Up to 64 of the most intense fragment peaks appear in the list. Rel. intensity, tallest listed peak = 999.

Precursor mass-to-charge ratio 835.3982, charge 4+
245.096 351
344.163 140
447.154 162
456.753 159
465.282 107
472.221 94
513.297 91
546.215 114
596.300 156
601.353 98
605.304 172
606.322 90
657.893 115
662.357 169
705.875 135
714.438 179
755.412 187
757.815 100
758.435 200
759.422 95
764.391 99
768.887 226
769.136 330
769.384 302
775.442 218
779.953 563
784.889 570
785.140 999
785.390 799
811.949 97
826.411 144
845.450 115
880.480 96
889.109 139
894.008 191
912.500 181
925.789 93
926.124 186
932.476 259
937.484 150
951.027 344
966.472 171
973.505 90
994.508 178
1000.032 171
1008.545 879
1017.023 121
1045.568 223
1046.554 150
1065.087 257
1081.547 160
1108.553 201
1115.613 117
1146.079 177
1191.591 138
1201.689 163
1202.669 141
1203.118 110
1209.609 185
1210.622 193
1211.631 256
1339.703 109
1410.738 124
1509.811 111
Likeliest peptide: SDPM[+15.9949]VQC[+57.0215]TIEESGEHIVAGAGELHLEIC[+57.0215]LK, confident
Modified residues: oxidation on M4, carbamidomethylation on C7 and carbamidomethylation on C28
Molecular formula: C140H228N38O50S3
Calculated monoisotopic mass: 3337.5629 Da
Matched intensity: 31%
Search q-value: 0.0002
Order not fixed by the main ion series: S1-M4, C7-I9, G13-E14, G19-A20, G21-E22, E26-K30
Marked peaks: y5 662.357 | y6 775.442 | y7 912.500 | y7++ 456.753 | y8++ 513.297 | y10 1211.631 | y10++ 606.322 | y12 1339.703 | y13 1410.738 | y13++ 705.875 | y14 1509.811 | y14++ 755.412 | y15++ 811.949 | y16++ 880.480 | y18++ 973.505 | y19++ 1017.023 | y20++ 1081.547 | y21++ 1146.079 | y21+++ 764.391 | y24+++ 889.109 | b4 447.154 | b5 546.215 | y8-NH3 1008.545 | internal-PM[+15.9949]V 344.163 | internal-PM[+15.9949]VQ 472.221

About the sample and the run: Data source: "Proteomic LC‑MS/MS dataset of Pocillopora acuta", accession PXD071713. Species of origin: Pocillopora acuta. Sample details: material: whole larvae (pool of 10); time: stage 4 settler. Enzyme used for proteolysis: trypsin. The measurements used Q Exactive HF as the mass spectrometer and HCD for fragmentation.